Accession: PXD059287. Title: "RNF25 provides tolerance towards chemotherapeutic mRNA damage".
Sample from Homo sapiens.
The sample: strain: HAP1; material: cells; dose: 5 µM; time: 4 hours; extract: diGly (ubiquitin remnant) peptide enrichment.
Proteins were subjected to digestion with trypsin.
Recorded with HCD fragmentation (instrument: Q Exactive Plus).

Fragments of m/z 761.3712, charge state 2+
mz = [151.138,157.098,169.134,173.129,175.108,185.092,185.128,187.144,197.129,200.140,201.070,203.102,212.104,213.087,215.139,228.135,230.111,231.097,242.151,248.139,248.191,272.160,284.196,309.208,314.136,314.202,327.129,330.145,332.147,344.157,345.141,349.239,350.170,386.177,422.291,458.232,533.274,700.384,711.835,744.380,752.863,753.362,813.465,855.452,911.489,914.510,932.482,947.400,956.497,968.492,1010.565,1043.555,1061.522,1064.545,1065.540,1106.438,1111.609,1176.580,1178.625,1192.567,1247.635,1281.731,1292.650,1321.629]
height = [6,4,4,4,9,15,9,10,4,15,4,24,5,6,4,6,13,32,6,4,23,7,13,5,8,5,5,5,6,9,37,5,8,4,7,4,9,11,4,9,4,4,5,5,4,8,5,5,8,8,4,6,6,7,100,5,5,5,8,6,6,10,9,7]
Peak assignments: 151.138 = y1, 309.208 = y3, 422.291 = y4, 700.384 = y6, 813.465 = y7, 914.510 = y8, 1043.555 = y9, 203.102 = b2, 332.147 = b3, 185.092 = b2-H2O, 314.136 = b3-H2O, 175.108 = a2, 752.863 = precursor-NH3²⁺, 753.362 = precursor-NH3²⁺+i
Plausible peptides:
1. TTEM(+15.99)ETIYDLGTK(+4.03): almost certain, 99%
PTMs: oxidation on M4 and a SILAC label on K13
Formula: C64H100[2H]4N14O26S
Calculated monoisotopic mass: 1520.7218 Da
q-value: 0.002
Protein: RuvB-like 2 (RUVBL2, Q9Y230)
Location: 165-177
Stretches of unproven order: Y8-D9, G11-T12